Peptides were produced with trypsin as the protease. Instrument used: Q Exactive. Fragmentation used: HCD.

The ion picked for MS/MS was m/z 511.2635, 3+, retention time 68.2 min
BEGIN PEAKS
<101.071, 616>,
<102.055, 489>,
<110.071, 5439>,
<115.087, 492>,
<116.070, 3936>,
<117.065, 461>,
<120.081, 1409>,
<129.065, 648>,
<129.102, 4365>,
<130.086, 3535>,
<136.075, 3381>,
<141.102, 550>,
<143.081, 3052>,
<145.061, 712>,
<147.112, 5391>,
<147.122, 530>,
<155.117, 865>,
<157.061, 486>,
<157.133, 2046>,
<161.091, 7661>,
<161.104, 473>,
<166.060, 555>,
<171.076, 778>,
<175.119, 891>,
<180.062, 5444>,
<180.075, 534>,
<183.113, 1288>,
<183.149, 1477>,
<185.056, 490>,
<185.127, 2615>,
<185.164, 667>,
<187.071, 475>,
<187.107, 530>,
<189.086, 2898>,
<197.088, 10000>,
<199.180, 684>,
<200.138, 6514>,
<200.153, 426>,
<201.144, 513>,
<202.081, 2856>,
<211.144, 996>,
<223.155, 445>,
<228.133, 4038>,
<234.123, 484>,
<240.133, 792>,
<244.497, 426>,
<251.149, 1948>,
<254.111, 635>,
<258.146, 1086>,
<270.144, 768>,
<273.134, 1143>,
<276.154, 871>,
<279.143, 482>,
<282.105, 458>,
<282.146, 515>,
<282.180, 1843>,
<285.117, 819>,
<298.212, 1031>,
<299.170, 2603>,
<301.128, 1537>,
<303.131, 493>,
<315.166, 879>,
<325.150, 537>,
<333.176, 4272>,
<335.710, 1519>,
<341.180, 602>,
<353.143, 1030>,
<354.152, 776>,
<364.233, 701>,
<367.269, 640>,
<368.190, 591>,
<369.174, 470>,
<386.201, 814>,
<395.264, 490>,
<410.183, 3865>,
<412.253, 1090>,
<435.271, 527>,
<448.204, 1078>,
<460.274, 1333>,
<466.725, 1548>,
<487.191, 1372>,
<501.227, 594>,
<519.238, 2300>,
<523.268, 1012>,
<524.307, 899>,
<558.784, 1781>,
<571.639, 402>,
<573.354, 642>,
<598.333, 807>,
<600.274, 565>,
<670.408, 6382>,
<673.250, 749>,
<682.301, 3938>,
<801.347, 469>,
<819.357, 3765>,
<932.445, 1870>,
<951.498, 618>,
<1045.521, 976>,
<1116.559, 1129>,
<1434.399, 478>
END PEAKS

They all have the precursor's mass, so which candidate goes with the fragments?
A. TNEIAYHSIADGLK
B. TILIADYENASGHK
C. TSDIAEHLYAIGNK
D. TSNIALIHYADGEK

D, TSNIALIHYADGEK.

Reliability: 99%
Annotation: a2 at 161.091, imm H at 110.071, y1 at 147.112, y1-H2O at 129.102, y3 at 333.176, y6 at 682.301, y7++ at 410.183, y7 at 819.357, y1-NH3 at 130.086, imm Y at 136.075, b2 at 189.086, internal-NIA at 299.170, y5 at 519.238, y8 at 932.445, y10++ at 558.784, y8++ at 466.725, internal-HYAD at 487.191, y10 at 1116.559, internal-NIAL at 412.253, y2-H2O at 258.146, y4 at 448.204, internal-IAL at 298.212, y9++ at 523.268, y9 at 1045.521, y3-H2O at 315.166, y2 at 276.154, b3-H2O at 285.117, internal-SNIA at 386.201, b2-H2O at 171.076, internal-LIH at 364.233, y5-H2O at 501.227, internal-ALIH at 435.271, b3 at 303.131, imm E at 102.055, y7-H2O at 801.347